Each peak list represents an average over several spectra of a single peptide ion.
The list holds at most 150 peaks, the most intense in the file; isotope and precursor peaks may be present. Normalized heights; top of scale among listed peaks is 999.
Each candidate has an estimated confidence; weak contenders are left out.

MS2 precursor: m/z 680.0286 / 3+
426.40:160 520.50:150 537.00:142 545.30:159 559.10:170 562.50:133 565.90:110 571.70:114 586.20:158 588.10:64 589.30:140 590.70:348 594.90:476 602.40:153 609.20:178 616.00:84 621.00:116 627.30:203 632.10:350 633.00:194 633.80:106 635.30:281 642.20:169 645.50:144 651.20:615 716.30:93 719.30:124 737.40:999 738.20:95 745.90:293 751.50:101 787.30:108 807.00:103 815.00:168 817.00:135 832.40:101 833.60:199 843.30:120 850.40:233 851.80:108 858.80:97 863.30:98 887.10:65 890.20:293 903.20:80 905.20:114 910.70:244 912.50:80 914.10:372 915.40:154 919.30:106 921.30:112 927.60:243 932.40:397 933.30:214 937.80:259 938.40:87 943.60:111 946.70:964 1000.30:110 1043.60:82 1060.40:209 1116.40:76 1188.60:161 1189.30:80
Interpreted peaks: 737.40 = y6 | 850.40 = y7 | 921.30 = y8 | 927.60 = y18²⁺ | 932.40 = b9 | 1188.60 = b13 | 594.90 = b13²⁺ | 651.20 = b14²⁺ | 890.20 = b18²⁺ | 946.70 = b19²⁺ | 719.30 = y6-H2O | 832.40 = y7-H2O | 933.30 = b9 13C
Best candidate: IASLSTFLVGAGAIGC(cam)EMLK
How sure: 90%
Competing matches: -
Modified residues: carbamidomethylation on C16; Formula: C90H152N22O27S2; Organism: Schizosaccharomyces pombe

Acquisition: Species: Schizosaccharomyces pombe. Fragmentation | CID. The fragment scans are low resolution (about ±0.5 m/z).